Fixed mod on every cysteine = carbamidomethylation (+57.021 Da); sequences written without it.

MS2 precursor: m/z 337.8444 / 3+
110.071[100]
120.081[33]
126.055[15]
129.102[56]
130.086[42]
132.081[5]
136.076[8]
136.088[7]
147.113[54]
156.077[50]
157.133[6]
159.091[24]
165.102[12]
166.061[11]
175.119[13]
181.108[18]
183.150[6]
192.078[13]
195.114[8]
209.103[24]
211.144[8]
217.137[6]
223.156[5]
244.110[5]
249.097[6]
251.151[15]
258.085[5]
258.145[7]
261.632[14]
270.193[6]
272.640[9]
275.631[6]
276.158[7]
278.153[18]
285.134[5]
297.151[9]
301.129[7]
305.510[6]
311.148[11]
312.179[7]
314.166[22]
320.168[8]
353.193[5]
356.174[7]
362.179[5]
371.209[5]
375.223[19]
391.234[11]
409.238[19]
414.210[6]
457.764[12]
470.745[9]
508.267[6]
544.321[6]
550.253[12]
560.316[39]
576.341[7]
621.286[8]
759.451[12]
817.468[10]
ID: AHFQHLMK - 99%
Mods: none | Molecular formula: C46H70N14O10S | Theoretical neutral mass: 1010.5120 Da | Error: -0.6 ppm | Explained intensity: 48% | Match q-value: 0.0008 | Protein: Microtubule-actin cross-linking factor 1, isoforms 1/2/3/4 (Macf1, Q9QXZ0) | Organism: Mus musculus | Neutral mass: 1010.511 Da | Residues the ladder does not order: Q4-H5
Assigned peaks:
- imm H, 110.071
- imm F, 120.081
- y1-H2O, 129.102
- y1-NH3, 130.086
- y1, 147.113
- a2, 181.108
- b2, 209.103
- y2, 278.153
- b5²⁺, 311.148
- y7³⁺, 314.166
- y5-NH3²⁺, 320.168
- b3, 356.174
- y3, 391.234
- y7²⁺, 470.745
- internal-HFQH, 550.253
- b5, 621.286

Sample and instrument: Species listed for the study: Homo sapiens and Mus musculus. Sample details: strain: C57BL/6; material: cerebellum; genotype: Sacs knockout; extract: whole tissue lysate (8 M urea); method: Orbitrap Exploris 480. Proteins were subjected to digestion with trypsin. The peptide ions were fragmented by HCD.